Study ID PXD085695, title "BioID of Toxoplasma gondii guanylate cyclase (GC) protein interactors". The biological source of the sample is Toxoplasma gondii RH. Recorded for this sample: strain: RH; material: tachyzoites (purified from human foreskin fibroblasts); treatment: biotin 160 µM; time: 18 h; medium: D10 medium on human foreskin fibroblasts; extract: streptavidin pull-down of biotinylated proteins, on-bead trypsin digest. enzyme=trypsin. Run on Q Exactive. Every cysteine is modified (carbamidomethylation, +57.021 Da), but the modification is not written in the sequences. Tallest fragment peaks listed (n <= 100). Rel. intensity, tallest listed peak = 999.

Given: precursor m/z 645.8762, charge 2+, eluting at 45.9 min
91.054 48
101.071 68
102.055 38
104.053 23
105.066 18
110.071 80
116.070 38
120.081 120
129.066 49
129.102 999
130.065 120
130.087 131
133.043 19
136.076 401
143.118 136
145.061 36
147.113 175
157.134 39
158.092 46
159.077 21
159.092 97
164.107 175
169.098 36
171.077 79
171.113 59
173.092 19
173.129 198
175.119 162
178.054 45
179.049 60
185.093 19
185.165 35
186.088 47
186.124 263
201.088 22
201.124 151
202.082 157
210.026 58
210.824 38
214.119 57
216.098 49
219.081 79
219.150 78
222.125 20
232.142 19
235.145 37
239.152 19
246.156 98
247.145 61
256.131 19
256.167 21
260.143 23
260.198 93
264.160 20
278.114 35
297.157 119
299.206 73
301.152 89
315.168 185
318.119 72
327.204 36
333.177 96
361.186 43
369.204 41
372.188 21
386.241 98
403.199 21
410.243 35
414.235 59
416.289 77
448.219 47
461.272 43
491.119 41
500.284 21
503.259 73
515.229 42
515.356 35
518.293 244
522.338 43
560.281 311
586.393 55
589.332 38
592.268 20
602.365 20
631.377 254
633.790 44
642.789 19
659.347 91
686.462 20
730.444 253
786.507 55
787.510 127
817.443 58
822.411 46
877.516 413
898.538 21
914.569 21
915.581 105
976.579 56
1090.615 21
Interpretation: ISNVFVIGKGEK (confidence 99%)
Modifications: none
Calculated monoisotopic mass: 1289.7343 Da
Explained intensity: 45%
Bond coverage: 10 of 11
Protein: 40S ribosomal protein S4 (TgIb.0120c, A0ABF7PGW4)
Species: Toxoplasma gondii
Neutral mass: 1289.738 Da
Ion assignments: 129.102 (y_1-H2O), 877.516 (y_8), 631.377 (y_6), 730.444 (y_7), 518.293 (y_5), 173.129 (a_2), 315.168 (b_3), 147.113 (y_1), 201.124 (b_2), 130.087 (y_1-NH3), 120.081 (imm F), 297.157 (b_3-H2O), 386.241 (a_4), 333.177 (y_3), 301.152 (internal SNV), 299.206 (internal IGK), 414.235 (b_4), 976.579 (y_9), 448.219 (internal SNVF), 461.272 (y_4), 361.186 (internal NVF), 102.055 (imm E), 589.332 (y_11²⁺), 500.284 (y_5-H2O), 1090.615 (y_10), 372.188 (internal GKGE)